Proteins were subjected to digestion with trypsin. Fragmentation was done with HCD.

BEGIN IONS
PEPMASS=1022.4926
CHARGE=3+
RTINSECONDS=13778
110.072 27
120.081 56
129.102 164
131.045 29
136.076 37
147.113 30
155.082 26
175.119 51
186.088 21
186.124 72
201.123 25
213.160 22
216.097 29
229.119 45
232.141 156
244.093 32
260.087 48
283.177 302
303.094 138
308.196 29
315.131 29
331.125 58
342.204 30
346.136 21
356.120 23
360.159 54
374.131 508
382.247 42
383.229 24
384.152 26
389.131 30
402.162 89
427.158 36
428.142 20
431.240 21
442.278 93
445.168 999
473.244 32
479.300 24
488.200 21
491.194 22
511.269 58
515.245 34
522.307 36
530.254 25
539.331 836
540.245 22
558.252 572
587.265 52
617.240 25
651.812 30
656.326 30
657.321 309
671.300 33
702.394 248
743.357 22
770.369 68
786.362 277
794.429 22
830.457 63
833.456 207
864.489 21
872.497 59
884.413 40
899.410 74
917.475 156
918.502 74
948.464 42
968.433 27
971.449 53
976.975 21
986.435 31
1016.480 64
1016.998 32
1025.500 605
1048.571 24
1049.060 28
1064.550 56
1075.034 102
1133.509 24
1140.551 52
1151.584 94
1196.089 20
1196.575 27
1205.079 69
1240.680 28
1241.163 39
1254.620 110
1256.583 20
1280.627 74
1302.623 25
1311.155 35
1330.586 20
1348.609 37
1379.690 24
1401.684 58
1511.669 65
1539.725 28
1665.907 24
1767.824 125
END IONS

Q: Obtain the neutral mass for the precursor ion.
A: 3064.456 Da, i.e. (m/z − 1.00728) × 3.

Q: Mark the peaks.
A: [(175.119, "y1 +R"), (232.141, "y2 +G"), (442.278, "y4 +PL"), (539.331, "y5 +P"), (702.394, "y6 +Y"), (830.457, "y7 +Q"), (1064.550, "y9 +FS"), (1151.584, "y10 +S"), (1280.627, "y11 +E"), (1379.690, "y12 +V"), (1539.725, "y13 +C[Carbamidomethyl]"), (770.369, "y13++"), (1767.824, "y15 +PM"), (884.413, "y15++"), (948.464, "y16++ +K"), (976.975, "y17++ +G"), (1025.500, "y18++ +P"), (1075.034, "y19++ +V"), (1140.551, "y20++ +M"), (1205.079, "y21++ +E"), (1311.155, "y23++ +IV"), (131.045, "b1 +[Carbamyl]-S"), (303.094, "b3 +GD"), (374.131, "b4 +A"), (445.168, "b5 +A"), (558.252, "b6 +I"), (657.321, "b7 +V"), (786.362, "b8 +E"), (1016.480, "b10 +MV"), (522.307, "y5-NH3"), (356.120, "b4-H2O"), (427.158, "b5-H2O"), (540.245, "b6-H2O"), (346.136, "a4"), (530.254, "a6"), (155.082, "int. PG"), (186.124, "int. GK"), (201.123, "int. VE-CO"), (213.160, "int. IV"), (216.097, "int. SQ"), (229.119, "int. VE"), (244.093, "int. GDA"), (283.177, "int. PGK"), (308.196, "int. PPL"), (315.131, "int. GDAA"), (342.204, "int. IVE"), (360.159, "int. VEM"), (382.247, "int. VPGK"), (389.131, "int. PMC[Carbamidomethyl]"), (473.244, "int. IVEM"), (488.200, "int. PMC[Carbamidomethyl]V"), (511.269, "int. PGKPM"), (617.240, "int. PMC[Carbamidomethyl]VE"), (671.300, "int. PGKPMC[Carbamidomethyl]"), (120.081, "immonium F"), (136.076, "immonium Y")]

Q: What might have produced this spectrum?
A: [Carbamyl]-SGDAAIVEMVPGKPMC[Carbamidomethyl]VESFSQYPPLGR
Reliability: near certain
Alternative assignments: none in contention

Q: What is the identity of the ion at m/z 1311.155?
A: m/z 1311.155 is assigned as y23++, that is, the last 23 residues (IVEMVPGKPMCVESFSQYPPLGR), charge 2+.